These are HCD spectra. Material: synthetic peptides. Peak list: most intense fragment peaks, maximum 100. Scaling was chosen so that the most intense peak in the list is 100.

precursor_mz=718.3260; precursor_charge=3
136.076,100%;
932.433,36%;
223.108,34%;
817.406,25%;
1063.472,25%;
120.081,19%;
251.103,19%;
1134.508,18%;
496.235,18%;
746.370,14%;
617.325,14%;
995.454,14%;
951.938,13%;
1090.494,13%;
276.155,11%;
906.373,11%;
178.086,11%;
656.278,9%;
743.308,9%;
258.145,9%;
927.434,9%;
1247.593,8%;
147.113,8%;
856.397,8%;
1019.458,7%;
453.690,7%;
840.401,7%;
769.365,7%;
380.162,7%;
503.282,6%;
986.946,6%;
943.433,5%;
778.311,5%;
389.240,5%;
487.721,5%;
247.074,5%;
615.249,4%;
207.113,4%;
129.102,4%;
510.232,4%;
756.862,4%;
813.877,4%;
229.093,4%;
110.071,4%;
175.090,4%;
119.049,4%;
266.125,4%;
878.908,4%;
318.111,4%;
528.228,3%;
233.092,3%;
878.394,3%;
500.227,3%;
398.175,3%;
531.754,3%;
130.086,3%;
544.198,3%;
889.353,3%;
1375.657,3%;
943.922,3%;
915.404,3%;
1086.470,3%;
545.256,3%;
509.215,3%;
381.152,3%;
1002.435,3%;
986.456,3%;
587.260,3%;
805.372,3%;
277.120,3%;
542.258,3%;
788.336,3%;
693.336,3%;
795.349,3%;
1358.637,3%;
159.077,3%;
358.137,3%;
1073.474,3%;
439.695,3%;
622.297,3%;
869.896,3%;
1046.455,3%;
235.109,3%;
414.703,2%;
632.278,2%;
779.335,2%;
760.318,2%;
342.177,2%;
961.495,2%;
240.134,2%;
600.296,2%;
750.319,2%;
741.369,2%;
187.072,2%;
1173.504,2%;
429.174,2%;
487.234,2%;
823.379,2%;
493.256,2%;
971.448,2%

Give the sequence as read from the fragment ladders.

The precursor ion at m/z 718.3260 carries charge 3+, so its neutral mass is 2151.956 Da.

Reading from the C-terminal end, the y series starts at water plus a proton (19.018):
y1 147.113: +128.095 = K
y2 276.155: +129.042 = E
y3 389.240: +113.085 = L/I
y4 503.282: +114.042 = N
y5 617.325: +114.043 = N
y6 746.370: +129.045 = E
y7 817.406: +71.036 = A
y8 932.433: +115.027 = D
y9 1063.472: +131.039 = M
y10 1134.508: +71.036 = A
y11 1247.593: +113.085 = L/I
y12 1375.657: +128.064 = Q
Going from the last y ion to the whole peptide (MH+): 777.31 = a gap, left open

b ions, from the N-terminus, starting at a proton (1.007):
b2 251.103: +250.096 = a gap that could be S + Y
b3 398.175: +147.072 = F
b? 778.311: +380.136 = a gap, left open
b? 906.373: +128.062 = Q
b? 1019.458: +113.085 = L/I
b? 1090.494: +71.036 = A

Combined: [250.096]F[380.136]QLAMDAENNLEK. These steps give only the mass of each gap. Read L as L or I.

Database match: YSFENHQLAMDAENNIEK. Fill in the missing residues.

YS weighs 250.095, for the gap of 250.096.
ENH weighs 380.144, for the gap of 380.136.
Its calculated mass is 2151.953 Da, and the precursor gives 2151.956.

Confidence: near certain
Explained peaks:
110.07 → imm(H)
120.08 → imm(F)
129.10 → y1-H2O
130.09 → y1-NH3
136.08 → imm(Y)
147.11 → y1
159.08 → int DA-CO
187.07 → int DA
207.11 → int SF-CO
223.11 → a2
229.09 → int NN
233.09 → b2-H2O
235.11 → int SF
247.07 → int MD
251.10 → b2
258.15 → y2-H2O
266.13 → int HQ
276.16 → y2
277.12 → int FE
318.11 → int AMD
342.18 → int NNI
358.14 → int ENN
380.16 → b3-H2O
381.15 → b6-NH3++
389.24 → y3
398.18 → b3
429.17 → int AENN
453.69 → b7++
503.28 → y4
510.23 → b8++
600.30 → y5-NH3
617.33 → y5
746.37 → y6
750.32 → a6
756.86 → y13++
778.31 → b6
805.37 → y14-NH3++
813.88 → y14++
817.41 → y7
869.90 → y15-NH3++
878.39 → y15++
889.35 → b7-NH3
906.37 → b7
915.40 → y8-NH3
932.43 → y8
951.94 → y16++
986.46 → y17-H2O++
986.95 → y17-NH3++
995.45 → y17++
1002.44 → b8-NH3
1019.46 → b8
1046.46 → y9-NH3
1063.47 → y9
1073.47 → b9-NH3
1090.49 → b9
1134.51 → y10
1247.59 → y11
1358.64 → y12-NH3
1375.66 → y12